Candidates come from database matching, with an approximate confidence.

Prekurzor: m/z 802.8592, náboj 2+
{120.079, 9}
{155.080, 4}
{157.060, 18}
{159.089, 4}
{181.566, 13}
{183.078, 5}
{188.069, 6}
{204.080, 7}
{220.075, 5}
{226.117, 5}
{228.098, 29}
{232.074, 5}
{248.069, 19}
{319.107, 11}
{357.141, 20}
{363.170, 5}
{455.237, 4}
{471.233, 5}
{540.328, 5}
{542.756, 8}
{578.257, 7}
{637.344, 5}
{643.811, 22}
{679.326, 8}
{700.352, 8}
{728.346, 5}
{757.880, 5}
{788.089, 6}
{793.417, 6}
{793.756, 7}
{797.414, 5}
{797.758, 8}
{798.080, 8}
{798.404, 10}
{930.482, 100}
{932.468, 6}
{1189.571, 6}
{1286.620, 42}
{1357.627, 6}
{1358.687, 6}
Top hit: SC[Carbamidomethyl]APGSDPRSNLC[Carbamidomethyl]AL
ID confidence: fairly confident
Chemical formula: C63H105N21O24S2 | Source protein: Lactotransferrin (LTF, P02788) | Organism: Homo sapiens | Precursor neutral mass: 1603.704 Da | Residues the ladder does not order: S1-C2, G5-D7, P8-L12, C13-L15
Ions assigned: 363.170 = y3; 930.482 = y8; 1189.571 = y11; 1286.620 = y12; 643.811 = y12++; 679.326 = y13++; 248.069 = b2; 319.107 = b3; 220.075 = a2; 155.080 = PG internal; 204.080 = C[Carbamidomethyl]A-CO internal; 226.117 = APG internal; 232.074 = C[Carbamidomethyl]A internal; 357.141 = PGSD internal; 455.237 = PRSN internal; 728.346 = PRSNLC[Carbamidomethyl] internal

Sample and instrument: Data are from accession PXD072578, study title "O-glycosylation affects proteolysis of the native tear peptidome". The sample originates from Homo sapiens. Endogenous (native) tear fluid peptides were profiled to characterise circulating O-glycopeptides and how O-glycan proximity affects proteolytic cleavage. Tear fluid from two individual donors and one pooled sample was analysed label-free without enzymatic digestion. The sample: material: tear fluid; extract: endogenous peptides (10 kDa filtrate). Prep note: protease digestion skipped. Peptides were fragmented with HCD and the spectra were recorded on Orbitrap Eclipse.